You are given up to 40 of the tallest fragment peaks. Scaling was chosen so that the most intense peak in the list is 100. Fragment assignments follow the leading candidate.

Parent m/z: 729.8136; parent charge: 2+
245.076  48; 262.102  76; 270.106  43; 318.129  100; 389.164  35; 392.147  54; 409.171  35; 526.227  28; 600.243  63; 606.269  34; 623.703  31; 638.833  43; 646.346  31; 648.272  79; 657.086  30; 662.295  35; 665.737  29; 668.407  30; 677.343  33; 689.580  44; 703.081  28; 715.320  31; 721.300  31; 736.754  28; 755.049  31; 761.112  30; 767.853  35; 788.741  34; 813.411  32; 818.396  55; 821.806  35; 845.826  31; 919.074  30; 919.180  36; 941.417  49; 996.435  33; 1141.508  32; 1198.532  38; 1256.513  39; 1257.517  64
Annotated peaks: y2 at 262.102, y3 at 409.171, y7 at 941.417, y9 at 1141.508, y10 at 1256.513, b3 at 318.129, b4 at 389.164, y2-NH3 at 245.076, y3-NH3 at 392.147, prec-NH3 2+ at 721.300
Leading candidate: TTDAEFHTFFNE (prob. 99%)
Formula: C66H87N15O23 | Calculated mass: 1457.6099 Da | Error: +1.9 ppm | Matched intensity: 31% | Bond coverage: 6 of 11 | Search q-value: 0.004 | From protein: Prothrombin (F2, P19221) | Protein positions: 312-323 | Residues the ladder does not order: F6-F9, N11-E12

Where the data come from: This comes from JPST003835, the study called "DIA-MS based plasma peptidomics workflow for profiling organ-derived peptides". organism=Mus musculus. Conditions of this sample: material: pancreas; extract: endogenous peptide extract. Digestion: none; peptides measured without protease treatment. Acquisition instrument: timsTOF HT.